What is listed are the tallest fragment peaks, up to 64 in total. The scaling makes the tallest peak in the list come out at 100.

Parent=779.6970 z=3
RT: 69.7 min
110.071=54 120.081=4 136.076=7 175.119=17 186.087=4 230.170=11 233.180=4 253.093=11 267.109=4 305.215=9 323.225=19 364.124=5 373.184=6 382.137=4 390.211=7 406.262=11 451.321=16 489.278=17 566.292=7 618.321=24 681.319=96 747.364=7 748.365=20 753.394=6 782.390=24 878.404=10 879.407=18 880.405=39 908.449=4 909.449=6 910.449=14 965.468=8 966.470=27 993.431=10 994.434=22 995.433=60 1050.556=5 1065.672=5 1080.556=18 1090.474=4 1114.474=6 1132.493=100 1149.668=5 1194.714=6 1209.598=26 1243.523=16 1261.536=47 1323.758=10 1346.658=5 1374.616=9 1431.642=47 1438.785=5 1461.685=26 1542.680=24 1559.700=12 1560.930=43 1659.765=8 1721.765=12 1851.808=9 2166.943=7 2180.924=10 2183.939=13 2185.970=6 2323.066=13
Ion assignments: b3 = 681.319 | imm. H = 110.071 | y5 = 618.321 | y4 = 489.278 | y1 = 175.119 | b1 = 406.262 | y7 = 878.404 | y8 = 993.431 | tag ion = 305.215 | b6 = 965.468 | y3 = 390.211 | y6 = 747.364 | b2 = 566.292 | y3-NH3 = 373.184 | internal-EHD-H2O = 364.124 | b5 = 908.449 | internal-EHD = 382.137
Interpretation: [TMTpro]-TC[Carbamidomethyl]DVQGLEHDMEEVNTR
Conf.: 99%
Modifications: a TMTpro tag on the N-terminus and carbamidomethylation on C2; Formula: C88[13C]7H154N26[15N]2O36S2; Monoisotopic mass: 2336.0697 Da; Share of listed intensity explained: 27%; Backbone bonds with an ion: 12 of 16; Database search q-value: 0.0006; Source protein: Microtubule-actin cross-linking factor 1 (Macf1, D3ZHV2); Species: Rattus norvegicus; Stretches of unproven order: V4-Q5, L7-H9, N15-T16

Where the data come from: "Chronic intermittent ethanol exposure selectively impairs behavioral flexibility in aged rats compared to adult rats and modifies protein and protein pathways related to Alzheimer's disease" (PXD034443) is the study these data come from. The sample was obtained from Rattus norvegicus. Conditions of this sample: material: hippocampus; time: young adult (8 weeks old at start); tmt mix: ethanol gavage and water gavage rats; fraction: 4. The protease used was trypsin. Instrument: Q Exactive HF.